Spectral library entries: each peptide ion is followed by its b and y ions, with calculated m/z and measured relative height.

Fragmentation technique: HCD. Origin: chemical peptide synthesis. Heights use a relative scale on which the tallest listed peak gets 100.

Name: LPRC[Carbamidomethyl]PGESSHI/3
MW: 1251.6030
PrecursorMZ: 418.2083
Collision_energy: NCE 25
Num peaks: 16
132.102 2 y1+
264.142 3 b4++
269.161 5 y2+
341.179 3 b6++
356.193 1 y3+
363.674 4 y7++
405.700 1 b7++
443.225 8 y4+
521.740 11 y9++
527.276 4 b4+
561.261 8 b10++
570.267 100 y10++
572.267 5 y5+
629.289 3 y6+
681.350 1 b6+
726.342 2 y7+

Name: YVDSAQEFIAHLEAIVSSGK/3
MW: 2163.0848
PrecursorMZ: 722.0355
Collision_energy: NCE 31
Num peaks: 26
147.113 6 y1+
204.134 11 y2+
263.139 35 b2+
291.166 13 y3+
378.198 23 y4+
465.198 2 b4+
477.267 17 y5+
520.790 7 y10++
556.309 3 y11++
590.351 3 y6+
612.851 3 y12++
661.388 11 y7+
686.385 10 y13++
750.906 13 y14++
790.430 13 y8+
814.936 14 y15++
850.454 21 y16++
893.954 16 b16++
893.970 16 y17++
903.515 17 y9+
951.484 100 y18++
1001.018 16 y19++
1040.573 26 y10+
1111.611 34 y11+
1224.695 11 y12+
1371.763 8 y13+

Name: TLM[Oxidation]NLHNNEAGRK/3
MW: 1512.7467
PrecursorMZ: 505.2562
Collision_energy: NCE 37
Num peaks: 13
147.113 26 y1+
215.139 49 b2+
216.140 18 y4++
360.235 26 y3+
431.272 41 y4+
463.234 80 y8++
519.776 16 y9++
560.315 21 y5+
576.797 46 y10++
650.315 47 y11++
674.358 46 y6+
788.401 100 y7+
925.460 75 y8+